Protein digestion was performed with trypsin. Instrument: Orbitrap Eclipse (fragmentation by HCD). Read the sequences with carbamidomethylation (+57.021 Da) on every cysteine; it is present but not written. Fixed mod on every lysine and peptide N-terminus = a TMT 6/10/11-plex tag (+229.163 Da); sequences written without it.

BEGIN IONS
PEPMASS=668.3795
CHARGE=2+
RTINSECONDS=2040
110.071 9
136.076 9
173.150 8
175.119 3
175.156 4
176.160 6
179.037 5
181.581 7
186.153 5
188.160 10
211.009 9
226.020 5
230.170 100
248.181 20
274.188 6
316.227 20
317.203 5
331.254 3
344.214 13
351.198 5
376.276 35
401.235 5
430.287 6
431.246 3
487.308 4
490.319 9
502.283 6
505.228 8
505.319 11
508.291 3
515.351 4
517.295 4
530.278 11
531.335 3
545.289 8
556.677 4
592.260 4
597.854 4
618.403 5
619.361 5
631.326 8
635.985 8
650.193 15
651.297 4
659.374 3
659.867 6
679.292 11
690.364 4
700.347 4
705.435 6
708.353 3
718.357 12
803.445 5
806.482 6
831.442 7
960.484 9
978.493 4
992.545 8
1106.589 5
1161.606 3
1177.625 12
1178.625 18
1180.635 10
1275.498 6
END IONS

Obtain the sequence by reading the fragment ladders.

Since the precursor at m/z 668.3795 has charge 2+, its neutral mass is 1334.744 Da.

The y-ion series, read from the C-terminus, with a start of 19.018 (water plus a proton):
y1 376.276: +357.258 = K(+229.16)
y2 505.319: +129.043 = E
y3 618.403: +113.084 = L/I
y4 705.435: +87.032 = S
y5 806.482: +101.047 = T
y 992.545: +186.063 = maybe W, or A + D, or E + G; order not shown
Taking the last y ion from MH+ leaves 343.21 = N with the terminal +229.16

b ladder, starting at 1.007 for a proton, read from the N-terminus:
b1 344.214: +343.207 = N with the terminal +229.16
b2 401.235: +57.021 = G
b3 530.278: +129.043 = E
b4 631.326: +101.048 = T
b5 718.357: +87.031 = S
b6 831.442: +113.085 = L/I
b7 960.484: +129.042 = E
Delta (MH+ - H2O - last b): 357.26 = K(+229.16)

NGETSIEK is the matched peptide, and its calculated mass is 1334.745 Da. Note that the steps do not separate L from I.

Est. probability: 99%
Annotation:
- 230.170: whole tag
- 344.214: b(1)+
- 376.276: y(1)+
- 401.235: b(2)+
- 487.308: y(2)-H2O+
- 502.283: a(3)+
- 505.319: y(2)+
- 530.278: b(3)+
- 618.403: y(3)+
- 631.326: b(4)+
- 659.374: parent-H2O++
- 659.867: parent-NH3++
- 690.364: a(5)+
- 700.347: b(5)-H2O+
- 705.435: y(4)+
- 718.357: b(5)+
- 803.445: a(6)+
- 806.482: y(5)+
- 831.442: b(6)+
- 960.484: b(7)+
- 992.545: y(7)+